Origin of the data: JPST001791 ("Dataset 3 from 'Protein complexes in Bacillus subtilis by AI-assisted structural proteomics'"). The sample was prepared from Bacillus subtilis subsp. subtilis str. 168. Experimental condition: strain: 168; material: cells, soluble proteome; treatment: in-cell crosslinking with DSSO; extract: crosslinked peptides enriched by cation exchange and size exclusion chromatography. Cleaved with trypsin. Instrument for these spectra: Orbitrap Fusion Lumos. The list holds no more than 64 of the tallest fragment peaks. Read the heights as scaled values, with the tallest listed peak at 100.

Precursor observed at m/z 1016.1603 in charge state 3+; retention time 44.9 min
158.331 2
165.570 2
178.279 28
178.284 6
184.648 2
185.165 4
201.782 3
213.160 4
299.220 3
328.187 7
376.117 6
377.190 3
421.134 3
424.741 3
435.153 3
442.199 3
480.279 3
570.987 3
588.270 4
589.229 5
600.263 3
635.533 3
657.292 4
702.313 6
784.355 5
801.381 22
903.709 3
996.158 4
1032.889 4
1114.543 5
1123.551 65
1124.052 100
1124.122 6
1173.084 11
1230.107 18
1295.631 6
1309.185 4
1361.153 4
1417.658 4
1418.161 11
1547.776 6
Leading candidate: VLDEMNVPDNATTVTVTNKEEHEYLGK [90%]
Modifications: none
Formula: C130H208N34O48S
Monoisotopic mass: 3045.4601 Da
Intensity explained: 74%
Source protein: Uncharacterized protein YpuA (ypuA, P31847)
Position in protein: 47-73
Neutral mass: 3045.459 Da
Peak assignments:
185.165 → a2
213.160 → b2
328.187 → b3
376.117 → int(DEM)
480.279 → y4
588.270 → b5
600.263 → int(PDNATT)
702.313 → b6
784.355 → b7-17
801.381 → b7
1114.543 → y9-18
1123.551 → y20^2
1124.052 → y20^2 iso1
1173.084 → y21^2
1230.107 → y22^2
1295.631 → y23^2
1417.658 → y25^2
1418.161 → y25^2 iso1
1547.776 → y13